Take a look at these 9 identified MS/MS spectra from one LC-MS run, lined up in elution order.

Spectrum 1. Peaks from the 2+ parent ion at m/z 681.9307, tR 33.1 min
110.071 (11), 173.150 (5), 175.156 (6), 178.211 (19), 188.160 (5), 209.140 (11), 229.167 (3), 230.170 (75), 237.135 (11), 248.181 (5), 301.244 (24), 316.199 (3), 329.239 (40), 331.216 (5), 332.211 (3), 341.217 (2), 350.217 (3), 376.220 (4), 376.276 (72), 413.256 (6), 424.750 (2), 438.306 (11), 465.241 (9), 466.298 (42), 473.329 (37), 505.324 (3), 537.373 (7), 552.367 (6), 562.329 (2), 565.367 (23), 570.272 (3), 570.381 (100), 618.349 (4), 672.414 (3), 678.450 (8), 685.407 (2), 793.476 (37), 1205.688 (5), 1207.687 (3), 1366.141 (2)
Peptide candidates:
  [+229.1629]-VHVIDPPK[+229.1629] (confident, 99%)
Marked peaks:
- imm. H, 110.071
- int(HV-CO), 209.140
- tag ion, 230.170
- int(HV), 237.135
- a1, 301.244
- b1, 329.239
- int(HVI), 350.217
- y1, 376.276
- a2, 438.306
- b2, 466.298
- y2, 473.329
- a3, 537.373
- y3-H2O, 552.367
- b3, 565.367
- y3, 570.381
- b4, 678.450
- y4, 685.407
- b5, 793.476

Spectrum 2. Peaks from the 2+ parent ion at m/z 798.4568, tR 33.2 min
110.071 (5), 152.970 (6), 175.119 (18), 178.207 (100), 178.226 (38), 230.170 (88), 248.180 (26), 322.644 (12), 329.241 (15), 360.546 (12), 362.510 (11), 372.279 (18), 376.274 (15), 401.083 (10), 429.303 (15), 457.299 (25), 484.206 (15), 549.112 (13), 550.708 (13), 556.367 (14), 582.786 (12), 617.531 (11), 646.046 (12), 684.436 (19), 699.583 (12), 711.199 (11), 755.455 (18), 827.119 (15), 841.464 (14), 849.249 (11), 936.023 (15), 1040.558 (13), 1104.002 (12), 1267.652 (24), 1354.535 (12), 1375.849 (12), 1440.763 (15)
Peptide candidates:
  [+229.1629]-VGAVGAAPGTGSGPLR (probable, 90%)
Marked peaks:
- y1, 175.119
- tag ion, 230.170
- b1, 329.241
- a3, 429.303
- b3, 457.299
- b4, 556.367
- b6, 684.436
- b7, 755.455
- y9, 841.464
- y12, 1040.558
- y15, 1267.652

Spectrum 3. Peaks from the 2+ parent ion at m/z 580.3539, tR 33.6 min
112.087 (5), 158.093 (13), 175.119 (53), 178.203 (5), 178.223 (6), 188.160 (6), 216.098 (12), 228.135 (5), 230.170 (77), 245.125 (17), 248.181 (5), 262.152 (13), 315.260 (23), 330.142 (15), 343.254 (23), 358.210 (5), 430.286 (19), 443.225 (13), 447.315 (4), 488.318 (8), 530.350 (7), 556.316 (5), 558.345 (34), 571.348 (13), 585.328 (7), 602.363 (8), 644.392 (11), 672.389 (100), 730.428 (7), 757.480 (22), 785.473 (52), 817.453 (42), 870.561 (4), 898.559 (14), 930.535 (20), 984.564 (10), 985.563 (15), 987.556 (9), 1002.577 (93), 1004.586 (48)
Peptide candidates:
  [+229.1629]-LSQNLISR (confident, 99%)
Marked peaks:
- imm. R-NH3, 112.087
- y1-NH3, 158.093
- y1, 175.119
- int(SQ), 216.098
- int(NL), 228.135
- tag ion, 230.170
- y2-NH3, 245.125
- y2, 262.152
- a1, 315.260
- int(SQN), 330.142
- b1, 343.254
- y3-NH3, 358.210
- b2, 430.286
- int(SQNL), 443.225
- y4, 488.318
- a3, 530.350
- b3, 558.345
- precursor-H2O^2, 571.348
- y5, 602.363
- a4, 644.392
- b4, 672.389
- y6, 730.428
- a5, 757.480
- b5, 785.473
- y7, 817.453
- a6, 870.561
- b6, 898.559

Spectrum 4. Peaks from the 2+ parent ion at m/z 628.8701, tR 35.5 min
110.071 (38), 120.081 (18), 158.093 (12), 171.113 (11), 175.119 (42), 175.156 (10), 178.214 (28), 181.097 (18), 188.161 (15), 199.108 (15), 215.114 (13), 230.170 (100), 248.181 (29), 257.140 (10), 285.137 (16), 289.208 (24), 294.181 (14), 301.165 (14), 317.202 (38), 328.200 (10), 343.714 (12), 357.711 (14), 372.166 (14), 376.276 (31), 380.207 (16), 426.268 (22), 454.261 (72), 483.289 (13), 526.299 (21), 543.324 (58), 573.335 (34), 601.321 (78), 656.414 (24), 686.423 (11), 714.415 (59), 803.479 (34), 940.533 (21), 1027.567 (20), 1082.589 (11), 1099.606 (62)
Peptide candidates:
  [+229.1629]-SHFIPTIGR (confident, 99%)
Marked peaks:
- imm. H, 110.071
- imm. F, 120.081
- y1-NH3, 158.093
- int(IG), 171.113
- y1, 175.119
- int(PT-H2O), 181.097
- int(PT), 199.108
- y2-NH3, 215.114
- tag ion, 230.170
- int(HF-CO), 257.140
- int(HF), 285.137
- a1, 289.208
- b1, 317.202
- y3-NH3, 328.200
- b4^2, 357.711
- a2, 426.268
- b2, 454.261
- y5-NH3, 526.299
- y5, 543.324
- a3, 573.335
- y6, 656.414
- a4, 686.423
- b4, 714.415
- y7, 803.479
- y8, 940.533

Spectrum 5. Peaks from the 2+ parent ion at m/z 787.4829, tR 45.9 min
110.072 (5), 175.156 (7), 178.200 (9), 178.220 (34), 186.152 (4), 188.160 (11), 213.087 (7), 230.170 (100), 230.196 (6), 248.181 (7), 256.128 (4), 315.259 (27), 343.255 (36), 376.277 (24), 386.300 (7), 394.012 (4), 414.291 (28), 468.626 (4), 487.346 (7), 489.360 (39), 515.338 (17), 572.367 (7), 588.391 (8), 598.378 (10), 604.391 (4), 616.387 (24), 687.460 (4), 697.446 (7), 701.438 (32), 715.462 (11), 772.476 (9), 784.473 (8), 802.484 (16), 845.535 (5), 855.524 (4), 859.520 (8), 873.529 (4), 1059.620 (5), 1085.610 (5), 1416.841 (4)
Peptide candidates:
  [+229.1629]-LATTVSAPDLK[+229.1629] (confident, 99%)
Marked peaks:
- int(PD), 213.087
- tag ion, 230.170
- int(SAP), 256.128
- a1, 315.259
- b1, 343.255
- y1, 376.277
- a2, 386.300
- b2, 414.291
- a3, 487.346
- y2, 489.360
- b3, 515.338
- a4, 588.391
- b4-H2O, 598.378
- y3, 604.391
- b4, 616.387
- a5, 687.460
- b5-H2O, 697.446
- y4, 701.438
- b5, 715.462
- y5, 772.476
- b6-H2O, 784.473
- b6, 802.484
- a7, 845.535
- b7-H2O, 855.524
- y6, 859.520
- b7, 873.529
- y8, 1059.620
- b9, 1085.610

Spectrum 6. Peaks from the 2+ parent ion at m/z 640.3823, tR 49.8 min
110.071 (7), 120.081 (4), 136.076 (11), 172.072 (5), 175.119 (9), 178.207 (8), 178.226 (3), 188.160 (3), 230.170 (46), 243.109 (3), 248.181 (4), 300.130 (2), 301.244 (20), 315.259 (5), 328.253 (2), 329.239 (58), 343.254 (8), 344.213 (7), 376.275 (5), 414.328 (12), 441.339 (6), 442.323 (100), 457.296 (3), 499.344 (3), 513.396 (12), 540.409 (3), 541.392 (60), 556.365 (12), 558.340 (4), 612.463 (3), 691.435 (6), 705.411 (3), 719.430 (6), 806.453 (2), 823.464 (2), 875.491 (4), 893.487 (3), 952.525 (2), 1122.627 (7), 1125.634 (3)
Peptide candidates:
  [+229.1629]-NITFTSVIR (probable, 90%)
Marked peaks:
- imm. F, 120.081
- y1, 175.119
- tag ion, 230.170
- b1, 344.213
- b2, 457.296
- b3, 558.340
- b4, 705.411
- b5, 806.453
- y7, 823.464
- b6-H2O, 875.491
- b6, 893.487

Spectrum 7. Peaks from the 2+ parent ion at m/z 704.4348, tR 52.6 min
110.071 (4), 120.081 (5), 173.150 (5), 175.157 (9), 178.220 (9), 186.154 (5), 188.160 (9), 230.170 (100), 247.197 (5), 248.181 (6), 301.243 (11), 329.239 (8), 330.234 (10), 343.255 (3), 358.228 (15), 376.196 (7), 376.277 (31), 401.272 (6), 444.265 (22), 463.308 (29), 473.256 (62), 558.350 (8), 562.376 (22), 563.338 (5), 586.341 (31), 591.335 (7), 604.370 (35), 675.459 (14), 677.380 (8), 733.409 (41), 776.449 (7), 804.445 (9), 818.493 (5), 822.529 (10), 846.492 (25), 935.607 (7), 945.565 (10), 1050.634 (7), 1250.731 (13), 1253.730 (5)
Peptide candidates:
  [+229.1629]-QDLFIVSK[+229.1629] (confident, 99%)
Marked peaks:
- imm. F, 120.081
- tag ion, 230.170
- a1, 330.234
- b1, 358.228
- y1, 376.277
- y2, 463.308
- b2, 473.256
- a3, 558.350
- y3, 562.376
- b3, 586.341
- y4, 675.459
- b4, 733.409
- a5, 818.493
- y5, 822.529
- b5, 846.492
- y6, 935.607
- b6, 945.565
- y7, 1050.634

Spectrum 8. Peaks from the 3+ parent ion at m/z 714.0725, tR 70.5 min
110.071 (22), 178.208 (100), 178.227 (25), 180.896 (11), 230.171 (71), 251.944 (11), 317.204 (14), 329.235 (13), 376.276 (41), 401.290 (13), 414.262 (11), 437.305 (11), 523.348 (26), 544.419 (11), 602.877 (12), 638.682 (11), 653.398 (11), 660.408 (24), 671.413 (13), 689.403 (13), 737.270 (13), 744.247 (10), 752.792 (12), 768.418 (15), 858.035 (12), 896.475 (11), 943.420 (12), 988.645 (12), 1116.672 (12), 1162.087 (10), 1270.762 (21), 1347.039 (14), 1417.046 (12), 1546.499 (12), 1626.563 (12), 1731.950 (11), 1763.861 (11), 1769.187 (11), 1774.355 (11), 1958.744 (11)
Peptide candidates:
  [+229.1629]-SPPQEQINMLLHFK[+229.1629] (confident, 99%)
Marked peaks:
- imm. H, 110.071
- tag ion, 230.171
- b1, 317.204
- y1, 376.276
- b2, 414.262
- y2, 523.348
- y3, 660.408
- b5, 768.418
- b6, 896.475

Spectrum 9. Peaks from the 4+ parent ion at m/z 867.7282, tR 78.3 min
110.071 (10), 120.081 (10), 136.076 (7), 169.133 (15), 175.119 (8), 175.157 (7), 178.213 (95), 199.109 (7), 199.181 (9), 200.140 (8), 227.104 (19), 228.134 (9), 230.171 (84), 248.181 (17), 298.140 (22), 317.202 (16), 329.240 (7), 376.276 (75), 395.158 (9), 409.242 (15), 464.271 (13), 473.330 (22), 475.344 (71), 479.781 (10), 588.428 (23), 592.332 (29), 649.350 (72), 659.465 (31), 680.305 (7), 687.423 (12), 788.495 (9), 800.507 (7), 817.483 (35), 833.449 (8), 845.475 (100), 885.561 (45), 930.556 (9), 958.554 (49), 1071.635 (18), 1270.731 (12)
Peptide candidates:
  [+229.1629]-SFQGPVLIGSAQGGVNIEDVAAENPEAIVK[+229.1629] (probable, 90%)
Marked peaks:
- imm. F, 120.081
- int(PE-CO), 199.109
- int(NI-CO), 200.140
- int(PE), 227.104
- int(NI), 228.134
- tag ion, 230.171
- int(PEA), 298.140
- b1, 317.202
- y1, 376.276
- b2, 464.271
- y2, 475.344
- y3, 588.428
- b3, 592.332
- b4, 649.350
- y4, 659.465
- a6, 817.483
- b6, 845.475
- y6, 885.561
- a7, 930.556
- b7, 958.554
- b8, 1071.635
- y10, 1270.731

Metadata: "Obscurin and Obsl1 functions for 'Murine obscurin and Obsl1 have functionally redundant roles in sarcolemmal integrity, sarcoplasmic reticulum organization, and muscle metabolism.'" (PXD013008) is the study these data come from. Sampled organism(s): Mus musculus. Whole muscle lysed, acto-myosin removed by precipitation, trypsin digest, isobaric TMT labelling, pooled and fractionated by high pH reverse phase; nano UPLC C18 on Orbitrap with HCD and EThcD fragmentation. Sample details: run type: fraction series; material: soleus muscle. The digesting enzyme was trypsin. The spectra come from LTQ Orbitrap Elite, and fragmentation was by HCD.